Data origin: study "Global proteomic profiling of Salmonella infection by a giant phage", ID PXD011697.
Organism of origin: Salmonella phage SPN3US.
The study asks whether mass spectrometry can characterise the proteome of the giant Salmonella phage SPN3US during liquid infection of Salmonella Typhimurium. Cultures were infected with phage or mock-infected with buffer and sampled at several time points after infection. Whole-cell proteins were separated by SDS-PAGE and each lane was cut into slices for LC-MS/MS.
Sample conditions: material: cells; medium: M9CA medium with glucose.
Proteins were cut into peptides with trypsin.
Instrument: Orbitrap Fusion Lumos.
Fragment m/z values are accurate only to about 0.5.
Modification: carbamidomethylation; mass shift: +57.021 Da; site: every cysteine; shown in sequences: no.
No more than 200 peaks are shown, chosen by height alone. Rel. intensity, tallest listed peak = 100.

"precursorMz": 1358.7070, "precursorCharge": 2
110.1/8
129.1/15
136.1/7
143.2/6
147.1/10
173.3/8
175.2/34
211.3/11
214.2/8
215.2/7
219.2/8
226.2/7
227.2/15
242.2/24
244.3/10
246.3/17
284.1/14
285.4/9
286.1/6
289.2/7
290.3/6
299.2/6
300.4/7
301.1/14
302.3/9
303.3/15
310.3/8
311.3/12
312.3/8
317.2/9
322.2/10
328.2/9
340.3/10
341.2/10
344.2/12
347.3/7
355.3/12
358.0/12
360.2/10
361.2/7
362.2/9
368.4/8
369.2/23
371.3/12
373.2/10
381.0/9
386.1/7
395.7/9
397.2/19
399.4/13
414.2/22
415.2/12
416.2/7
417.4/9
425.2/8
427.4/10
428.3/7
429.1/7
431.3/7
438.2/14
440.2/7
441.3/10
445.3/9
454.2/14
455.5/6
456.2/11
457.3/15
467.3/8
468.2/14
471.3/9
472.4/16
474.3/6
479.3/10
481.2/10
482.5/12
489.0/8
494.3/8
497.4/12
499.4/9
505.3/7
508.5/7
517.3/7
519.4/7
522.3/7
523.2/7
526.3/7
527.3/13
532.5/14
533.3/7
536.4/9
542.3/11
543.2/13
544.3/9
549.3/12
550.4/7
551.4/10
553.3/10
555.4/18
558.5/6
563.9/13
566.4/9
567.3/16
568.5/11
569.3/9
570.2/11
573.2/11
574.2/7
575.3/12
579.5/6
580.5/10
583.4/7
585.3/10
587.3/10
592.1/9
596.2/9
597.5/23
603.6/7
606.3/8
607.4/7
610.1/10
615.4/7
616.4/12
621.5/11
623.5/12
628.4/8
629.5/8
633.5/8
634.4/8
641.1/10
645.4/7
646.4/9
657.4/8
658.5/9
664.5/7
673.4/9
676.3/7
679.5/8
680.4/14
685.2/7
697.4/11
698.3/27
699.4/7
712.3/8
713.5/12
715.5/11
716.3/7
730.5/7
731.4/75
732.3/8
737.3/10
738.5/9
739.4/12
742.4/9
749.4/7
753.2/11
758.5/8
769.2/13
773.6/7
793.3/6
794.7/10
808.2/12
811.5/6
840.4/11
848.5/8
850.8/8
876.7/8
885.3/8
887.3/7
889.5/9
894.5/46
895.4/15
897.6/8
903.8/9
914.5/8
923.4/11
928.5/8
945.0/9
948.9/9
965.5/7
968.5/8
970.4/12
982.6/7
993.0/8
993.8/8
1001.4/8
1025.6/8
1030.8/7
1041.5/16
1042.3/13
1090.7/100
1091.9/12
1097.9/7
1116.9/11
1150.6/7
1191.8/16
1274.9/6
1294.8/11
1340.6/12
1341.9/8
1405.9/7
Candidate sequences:
#1 LQGDLSTPELQETLTPVYPTTEGVK (confidence 0.90)
Order taken from the database: L1-Q2, S6-T7, P8-E12, T13-L14, P16-V17, P19-E22
Peak identities:
y1-H2O: 129.1
imm. Y: 136.1
y1: 147.1
a2: 214.2
b2: 242.2
y2: 246.3
b3: 299.2
y3: 303.3
b4-NH3: 397.2
b4: 414.2
a5: 499.4
b5: 527.3
b6-NH3: 597.5
b7-H2O: 697.4
b7-NH3: 698.3
b7-NH3 isotope: 699.4
b7: 715.5
y7: 731.4
y7 isotope: 732.3
y8: 894.5
y8 isotope: 895.4
b9-H2O: 923.4
y10: 1090.7
y11: 1191.8
y13: 1405.9